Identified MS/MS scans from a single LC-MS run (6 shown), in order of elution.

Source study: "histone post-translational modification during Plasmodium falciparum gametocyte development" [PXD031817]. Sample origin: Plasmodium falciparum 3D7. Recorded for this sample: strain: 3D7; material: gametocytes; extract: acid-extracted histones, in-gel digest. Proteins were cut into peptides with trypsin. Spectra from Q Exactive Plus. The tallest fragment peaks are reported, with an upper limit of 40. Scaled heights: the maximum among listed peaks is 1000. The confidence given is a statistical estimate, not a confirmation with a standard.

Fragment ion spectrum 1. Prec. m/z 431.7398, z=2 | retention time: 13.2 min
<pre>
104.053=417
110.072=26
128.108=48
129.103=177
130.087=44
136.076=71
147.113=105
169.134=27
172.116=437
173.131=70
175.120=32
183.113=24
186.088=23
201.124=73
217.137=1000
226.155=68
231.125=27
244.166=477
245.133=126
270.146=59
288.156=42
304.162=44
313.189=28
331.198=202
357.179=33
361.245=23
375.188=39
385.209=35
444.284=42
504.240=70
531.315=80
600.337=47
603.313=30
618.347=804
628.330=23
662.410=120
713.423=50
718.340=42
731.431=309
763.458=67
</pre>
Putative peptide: MLSSISPK (0.99)
Bonds covered: 7 of 7 | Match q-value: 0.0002
Fragment ions: 104.05 (immonium M), 129.10 (y1-18), 130.09 (y1-17), 147.11 (y1), 173.13 (internal-LS-28), 183.11 (internal-LS-18), 201.12 (internal-LS), 217.14 (a2), 226.16 (y2-18), 244.17 (y2), 245.13 (b2), 270.15 (internal-LSS-18), 288.16 (internal-LSS), 313.19 (y3-18), 331.20 (y3), 375.19 (internal-SSIS), 385.21 (internal-SISP), 444.28 (y4), 531.32 (y5), 600.34 (y6-18), 618.35 (y6), 713.42 (y7-18), 731.43 (y7)

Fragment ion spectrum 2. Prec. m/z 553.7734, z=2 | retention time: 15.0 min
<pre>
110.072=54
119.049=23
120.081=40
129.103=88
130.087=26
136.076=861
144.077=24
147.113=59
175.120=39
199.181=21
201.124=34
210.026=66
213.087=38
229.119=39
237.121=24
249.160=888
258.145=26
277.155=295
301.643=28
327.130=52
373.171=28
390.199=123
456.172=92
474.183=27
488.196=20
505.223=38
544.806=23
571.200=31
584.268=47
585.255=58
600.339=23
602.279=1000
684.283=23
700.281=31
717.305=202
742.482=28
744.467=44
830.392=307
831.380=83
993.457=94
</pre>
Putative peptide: LYIDPDNEK (0.99)
Bonds covered: 7 of 8 | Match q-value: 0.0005
Fragment ions: 129.10 (y1-18), 130.09 (y1-17), 136.08 (immonium Y), 147.11 (y1), 201.12 (internal-ID-28), 213.09 (internal-DP), 229.12 (internal-ID), 249.16 (a2), 258.15 (y2-18), 277.16 (b2), 301.64 (y5^2+), 327.13 (internal-PDN), 373.17 (y3-17), 390.20 (y3), 456.17 (internal-PDNE), 488.20 (y4-17), 505.22 (y4), 584.27 (y5-18), 585.26 (y5-17), 602.28 (y5), 700.28 (y6-17), 717.31 (y6), 830.39 (y7), 993.46 (y8)

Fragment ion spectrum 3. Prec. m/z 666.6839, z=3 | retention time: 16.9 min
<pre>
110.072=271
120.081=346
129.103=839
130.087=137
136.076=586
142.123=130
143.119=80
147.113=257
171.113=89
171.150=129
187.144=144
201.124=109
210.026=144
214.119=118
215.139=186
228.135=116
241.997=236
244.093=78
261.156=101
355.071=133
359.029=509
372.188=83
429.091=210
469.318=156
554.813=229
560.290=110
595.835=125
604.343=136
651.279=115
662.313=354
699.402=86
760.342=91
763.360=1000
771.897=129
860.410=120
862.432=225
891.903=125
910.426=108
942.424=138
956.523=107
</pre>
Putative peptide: KLNIKFDNYVTGTDQNK (0.90)
Bonds covered: 6 of 16 | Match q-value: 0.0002
Fragment ions: 120.08 (immonium F), 129.10 (y1-18), 130.09 (y1-17), 136.08 (immonium Y), 147.11 (y1), 201.12 (internal-VT), 228.14 (internal-LN), 244.09 (internal-DQ), 261.16 (y2), 372.19 (y3-17), 469.32 (b4), 662.31 (y6), 763.36 (y7), 862.43 (y8), 956.52 (b8-17)

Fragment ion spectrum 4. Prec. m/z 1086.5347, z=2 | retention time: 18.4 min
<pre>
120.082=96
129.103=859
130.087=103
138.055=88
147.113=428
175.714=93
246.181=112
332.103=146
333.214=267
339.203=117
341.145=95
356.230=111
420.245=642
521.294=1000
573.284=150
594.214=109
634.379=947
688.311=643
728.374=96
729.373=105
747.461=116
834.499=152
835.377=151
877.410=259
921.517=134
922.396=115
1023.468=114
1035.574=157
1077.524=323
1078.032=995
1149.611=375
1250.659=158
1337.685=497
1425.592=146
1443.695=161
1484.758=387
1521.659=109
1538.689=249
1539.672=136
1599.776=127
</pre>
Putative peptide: KINGC(cam)DFSTNNSSILTSSVK (0.99)
Bonds covered: 16 of 19 | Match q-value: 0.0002
Fragment ions: 120.08 (immonium F), 129.10 (y1-18), 130.09 (y1-17), 147.11 (y1), 246.18 (y2), 332.10 (internal-NGC(cam)), 333.21 (y3), 339.20 (b3-17), 356.23 (b3), 420.25 (y4), 521.29 (y5), 573.28 (b5), 634.38 (y6), 688.31 (b6), 747.46 (y7), 834.50 (y8), 835.38 (b7), 921.52 (y9), 922.40 (b8), 1023.47 (b9), 1035.57 (y10), 1077.52 (precursor-18^2+), 1078.03 (precursor-17^2+), 1149.61 (y11), 1250.66 (y12), 1337.69 (y13), 1425.59 (b13), 1484.76 (y14), 1521.66 (b14-17), 1538.69 (b14), 1599.78 (y15)

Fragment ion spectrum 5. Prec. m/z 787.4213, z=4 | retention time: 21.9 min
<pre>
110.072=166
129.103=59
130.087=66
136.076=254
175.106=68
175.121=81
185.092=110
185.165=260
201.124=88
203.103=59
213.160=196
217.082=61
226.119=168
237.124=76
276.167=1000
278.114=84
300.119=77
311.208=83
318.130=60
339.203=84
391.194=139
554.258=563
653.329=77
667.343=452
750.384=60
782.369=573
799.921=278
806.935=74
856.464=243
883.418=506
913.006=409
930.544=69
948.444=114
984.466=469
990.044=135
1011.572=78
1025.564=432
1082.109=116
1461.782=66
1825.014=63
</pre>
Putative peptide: VLYNYNKPINIEHILPGAITTDIYDTR (0.99)
Bonds covered: 16 of 26 | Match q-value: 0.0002
Fragment ions: 110.07 (immonium H), 136.08 (immonium Y), 175.11 (internal-TT-28), 175.12 (y1), 185.09 (internal-TT-18), 185.17 (a2), 203.10 (internal-TT), 213.16 (b2), 217.08 (internal-TD), 226.12 (internal-PGA), 276.17 (y2), 278.11 (internal-YN), 300.12 (internal-TTD-18), 318.13 (internal-TTD), 339.20 (internal-LPGA), 391.19 (y3), 554.26 (y4), 653.33 (b5), 667.34 (y5), 782.37 (y6), 799.92 (b13^2+), 856.46 (b14^2+), 883.42 (y7), 913.01 (b15^2+), 984.47 (y8), 990.04 (b17^2+), 1025.56 (b18^2+), 1082.11 (b19^2+), 1461.78 (b12), 1825.01 (b15)

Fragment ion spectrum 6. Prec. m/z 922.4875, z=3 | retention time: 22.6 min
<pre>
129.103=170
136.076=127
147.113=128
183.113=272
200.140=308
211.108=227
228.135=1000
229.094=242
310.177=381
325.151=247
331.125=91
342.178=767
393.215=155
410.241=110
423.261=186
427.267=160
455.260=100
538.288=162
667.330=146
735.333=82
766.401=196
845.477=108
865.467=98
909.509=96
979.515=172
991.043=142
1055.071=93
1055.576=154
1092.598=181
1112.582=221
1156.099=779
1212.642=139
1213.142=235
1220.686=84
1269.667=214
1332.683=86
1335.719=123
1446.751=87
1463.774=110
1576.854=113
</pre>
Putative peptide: LNNLSDQYQLLQDKLNVVEDIYK (0.99)
Bonds covered: 21 of 22 | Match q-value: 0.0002
Fragment ions: 129.10 (y1-18), 136.08 (immonium Y), 147.11 (y1), 200.14 (a2), 211.11 (b2-17), 228.14 (b2), 229.09 (internal-NN), 310.18 (y2), 325.15 (b3-17), 331.13 (internal-SDQ), 342.18 (b3), 423.26 (y3), 427.27 (a4), 455.26 (b4), 538.29 (y4), 667.33 (y5), 766.40 (y6), 845.48 (y14^2+), 865.47 (y7), 909.51 (y15^2+), 979.52 (y8), 991.04 (y16^2+), 1055.07 (y17^2+), 1055.58 (y17^2+ isotope), 1092.60 (y9), 1112.58 (y18^2+), 1156.10 (y19^2+), 1212.64 (y20^2+), 1213.14 (y20^2+ isotope), 1220.69 (y10), 1269.67 (y21^2+), 1335.72 (y11), 1446.75 (y12-17), 1463.77 (y12), 1576.85 (y13)